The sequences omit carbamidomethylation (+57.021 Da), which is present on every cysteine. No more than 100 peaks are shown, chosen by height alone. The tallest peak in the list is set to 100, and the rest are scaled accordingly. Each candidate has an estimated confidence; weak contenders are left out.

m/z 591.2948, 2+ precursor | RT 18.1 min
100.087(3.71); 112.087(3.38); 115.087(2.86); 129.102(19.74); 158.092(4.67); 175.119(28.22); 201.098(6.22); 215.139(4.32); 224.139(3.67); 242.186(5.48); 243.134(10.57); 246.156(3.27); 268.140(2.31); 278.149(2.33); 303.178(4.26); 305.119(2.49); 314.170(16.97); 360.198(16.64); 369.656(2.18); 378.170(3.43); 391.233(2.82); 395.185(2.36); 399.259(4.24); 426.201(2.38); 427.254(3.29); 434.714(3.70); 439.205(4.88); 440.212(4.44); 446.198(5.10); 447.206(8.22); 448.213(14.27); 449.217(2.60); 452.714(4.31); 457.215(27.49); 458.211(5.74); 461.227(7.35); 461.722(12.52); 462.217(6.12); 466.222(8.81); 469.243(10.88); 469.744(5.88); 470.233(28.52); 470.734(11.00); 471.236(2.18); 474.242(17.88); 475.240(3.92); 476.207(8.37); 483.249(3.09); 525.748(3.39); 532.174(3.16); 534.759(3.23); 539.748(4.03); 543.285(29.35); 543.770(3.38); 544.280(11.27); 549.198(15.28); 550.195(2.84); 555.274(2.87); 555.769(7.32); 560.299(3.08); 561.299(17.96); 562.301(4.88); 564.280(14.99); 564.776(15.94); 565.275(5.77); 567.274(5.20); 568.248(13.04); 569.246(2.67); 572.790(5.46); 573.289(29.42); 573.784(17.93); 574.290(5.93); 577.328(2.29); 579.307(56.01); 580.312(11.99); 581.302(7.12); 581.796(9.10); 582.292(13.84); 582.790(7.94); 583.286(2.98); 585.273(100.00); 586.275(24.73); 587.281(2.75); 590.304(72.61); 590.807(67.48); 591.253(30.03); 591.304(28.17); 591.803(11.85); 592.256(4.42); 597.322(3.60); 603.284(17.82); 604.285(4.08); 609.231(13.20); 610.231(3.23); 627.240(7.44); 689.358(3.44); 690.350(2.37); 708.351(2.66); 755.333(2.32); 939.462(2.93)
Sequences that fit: {"LEALKENGGAR with an aluminium ion in place of three protons (+23.958 Da); the site is not settled": "90%"}
Fragment ions:
| m/z | ion |
|---|---|
| 112.087 | imm(R-NH3) |
| 158.092 | y1-NH3 |
| 175.119 | y1 |
| 215.139 | a2 |
| 243.134 | b2 |
| 246.156 | y2 |
| 303.178 | y3 |
| 305.119 | y6-H2O^2+ |
| 314.170 | b3 |
| 360.198 | y4 |
| 369.656 | y7-NH3^2+ |
| 378.170 | y7^2+ |
| 395.185 | internal LKE(al) |
| 399.259 | a4 |
| 426.201 | y8-NH3^2+ |
| 427.254 | b4 |
| 434.714 | y8^2+ |
| 457.215 | y5-NH3 |
| 461.227 | y9-H2O^2+ |
| 461.722 | y9-NH3^2+ |
| 466.222 | internal ALKE(al) |
| 470.233 | y9^2+ |
| 470.734 | y9^2+ iso1 |
| 471.236 | y9^2+ iso2 |
| 474.242 | y5 |
| 525.748 | y10-H2O^2+ |
| 534.759 | y10^2+ |
| 582.292 | p-H2O^2+ |
| 582.790 | p-H2O^2+ iso1 |
| 583.286 | p-H2O^2+ iso2 |
| 609.231 | y6-H2O |
| 610.231 | y6-H2O iso1 |
| 627.240 | y6 |
| 708.351 | b6 |
| 755.333 | y7 |
| 939.462 | y9 |

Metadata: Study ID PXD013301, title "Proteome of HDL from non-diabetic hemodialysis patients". organism=Homo sapiens. Recorded for this sample: material: HDL from plasma; clinical group: healthy control (potential kidney donor). Digested with trypsin. The mass spectrometer used for acquisition was Q Exactive.